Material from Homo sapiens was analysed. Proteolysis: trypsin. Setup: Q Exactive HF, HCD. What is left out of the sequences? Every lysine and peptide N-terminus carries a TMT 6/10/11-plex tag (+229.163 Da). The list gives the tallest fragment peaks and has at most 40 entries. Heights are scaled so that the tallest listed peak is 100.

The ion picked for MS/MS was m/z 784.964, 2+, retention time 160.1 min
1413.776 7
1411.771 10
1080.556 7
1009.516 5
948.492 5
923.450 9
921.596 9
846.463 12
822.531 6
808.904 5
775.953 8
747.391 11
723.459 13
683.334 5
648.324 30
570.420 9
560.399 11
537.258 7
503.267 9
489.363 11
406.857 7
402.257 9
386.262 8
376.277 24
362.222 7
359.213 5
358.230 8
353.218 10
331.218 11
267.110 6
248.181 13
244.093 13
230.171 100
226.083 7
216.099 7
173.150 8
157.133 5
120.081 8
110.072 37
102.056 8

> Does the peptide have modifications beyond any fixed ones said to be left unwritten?
None.

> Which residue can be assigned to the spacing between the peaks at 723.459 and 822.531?
Observed difference: 99.072. Matching residue: valine (V). Residue mass: 99.068.

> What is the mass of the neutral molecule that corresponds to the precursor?
1567.913 Da, found by subtracting 1.00728 from the m/z and multiplying the difference by 2.

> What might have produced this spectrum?
TAMDVVYALK, probability 0.99

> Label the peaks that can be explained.
376.277 (y1) | 489.363 (y2) | 560.399 (y3) | 723.459 (y4) | 822.531 (y5) | 921.596 (y6) | 331.218 (b1) | 402.257 (b2) | 648.324 (b4) | 747.391 (b5) | 846.463 (b6) | 1009.516 (b7) | 1080.556 (b8) | 775.953 (prec-H2O²⁺) | 230.171 (intact tag)

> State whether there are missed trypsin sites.
Missed cleavages: none.